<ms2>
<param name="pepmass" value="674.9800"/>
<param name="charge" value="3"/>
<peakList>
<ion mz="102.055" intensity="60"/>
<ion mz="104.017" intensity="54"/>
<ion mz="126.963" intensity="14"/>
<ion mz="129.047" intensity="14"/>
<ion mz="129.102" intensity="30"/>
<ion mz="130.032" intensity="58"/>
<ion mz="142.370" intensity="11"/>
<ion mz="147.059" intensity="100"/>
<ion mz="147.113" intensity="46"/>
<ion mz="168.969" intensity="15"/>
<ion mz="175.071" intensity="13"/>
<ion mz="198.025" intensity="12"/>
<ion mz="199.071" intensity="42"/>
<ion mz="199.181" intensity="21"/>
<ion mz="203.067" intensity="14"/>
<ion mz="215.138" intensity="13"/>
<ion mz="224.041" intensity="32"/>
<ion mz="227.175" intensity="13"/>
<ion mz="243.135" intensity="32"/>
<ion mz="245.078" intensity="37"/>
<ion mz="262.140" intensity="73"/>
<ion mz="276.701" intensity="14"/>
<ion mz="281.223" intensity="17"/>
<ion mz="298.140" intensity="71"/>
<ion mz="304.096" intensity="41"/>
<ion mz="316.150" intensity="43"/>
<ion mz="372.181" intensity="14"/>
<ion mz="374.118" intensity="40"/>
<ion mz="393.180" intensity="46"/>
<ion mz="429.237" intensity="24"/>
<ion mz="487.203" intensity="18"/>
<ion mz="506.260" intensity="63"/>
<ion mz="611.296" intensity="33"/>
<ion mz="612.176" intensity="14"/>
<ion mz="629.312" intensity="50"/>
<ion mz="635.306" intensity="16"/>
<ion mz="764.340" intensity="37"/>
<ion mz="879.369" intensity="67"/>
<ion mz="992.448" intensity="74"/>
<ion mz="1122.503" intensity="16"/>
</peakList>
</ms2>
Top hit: N[+0.9840]SLIEAVC[+71.0371]ELDEELMDK (fairly high)
From protein: Elongation factor G (fusA, P80868); Location: 212-228; Organism: Bacillus subtilis; Measured neutral mass: 2021.918 Da
What each peak is:
147.113 y_1+
262.140 y_2+
393.180 y_3+
506.260 y_4+
635.306 y_5+
764.340 y_6+
879.369 y_7+
992.448 y_8+
203.067 b_2+
316.150 b_3+
429.237 b_4+
629.312 b_6+
129.102 y_1-H2O+
298.140 b_3-H2O+
611.296 b_6-H2O+
175.071 a_2+
199.181 int. LI-CO
215.138 int. IE-CO
227.175 int. LI
243.135 int. IE
245.078 int. DE
304.096 int. C[+71.0371]E
374.118 int. DEE
487.203 int. ELDE
102.055 imm(E)

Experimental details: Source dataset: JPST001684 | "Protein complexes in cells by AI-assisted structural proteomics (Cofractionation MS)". Species sampled: Bacillus subtilis subsp. subtilis str. 168. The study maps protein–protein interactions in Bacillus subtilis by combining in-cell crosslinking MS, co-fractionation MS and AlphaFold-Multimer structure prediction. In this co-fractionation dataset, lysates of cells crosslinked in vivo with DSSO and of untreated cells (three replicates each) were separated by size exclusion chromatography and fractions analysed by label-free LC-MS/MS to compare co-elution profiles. Experimental condition: strain: 168. Proteolysis: trypsin. The measurements were made on Q Exactive.